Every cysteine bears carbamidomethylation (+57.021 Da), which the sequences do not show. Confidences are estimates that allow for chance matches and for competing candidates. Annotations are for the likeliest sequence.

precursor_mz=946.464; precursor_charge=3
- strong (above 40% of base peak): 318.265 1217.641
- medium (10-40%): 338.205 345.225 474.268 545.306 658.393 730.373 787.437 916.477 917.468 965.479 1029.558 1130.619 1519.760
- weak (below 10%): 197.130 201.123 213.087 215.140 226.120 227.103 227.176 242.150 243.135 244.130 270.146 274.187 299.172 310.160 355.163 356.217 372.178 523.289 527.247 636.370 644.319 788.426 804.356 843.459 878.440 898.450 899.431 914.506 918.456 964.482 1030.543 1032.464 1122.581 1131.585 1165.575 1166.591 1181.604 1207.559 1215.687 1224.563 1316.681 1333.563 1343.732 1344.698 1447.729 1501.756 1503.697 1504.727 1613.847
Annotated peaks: 274.187 -> y2, 345.225 -> y3, 474.268 -> y4, 545.306 -> y5, 658.393 -> y6, 787.437 -> y7, 916.477 -> y8, 1029.558 -> y9, 1130.619 -> y10, 1217.641 -> y11, 244.130 -> b3, 644.319 -> b7, 804.356 -> b8, 1032.464 -> b10, 1333.563 -> b12, 898.450 -> y8-H2O, 226.120 -> b3-H2O, 899.431 -> b9-H2O, 372.178 -> int LEE
Matches:
#1 GVSITDACIDWDSTVSTLEELAEAVR 90%
Monoisotopic mass: 2836.3437 Da; Explained intensity: 38%; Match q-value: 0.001; Species: Sordaria macrospora; Neutral mass: 2836.370 Da; Order not fixed by the main ion series: G1-S3, I4-A7, I9-D10, W11-D12, S13-V15, V25-R26

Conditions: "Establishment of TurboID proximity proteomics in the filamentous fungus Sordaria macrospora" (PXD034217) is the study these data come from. The sample material stems from Sordaria macrospora. The study establishes TurboID-based proximity labeling (BioID) in the filamentous fungus Sordaria macrospora, using the STRIPAK complex interactor SCI1 as bait. Four biological replicates of a deletion strain complemented with SCI1-TurboID and four of a control strain expressing free TurboID were biotin-boosted, and biotinylated proteins were affinity-enriched and quantified label-free. Proteolysis was carried out with trypsin. Measured on Q Exactive HF. Fragment peaks have been charge-reduced to 1+ wherever their charge could be determined.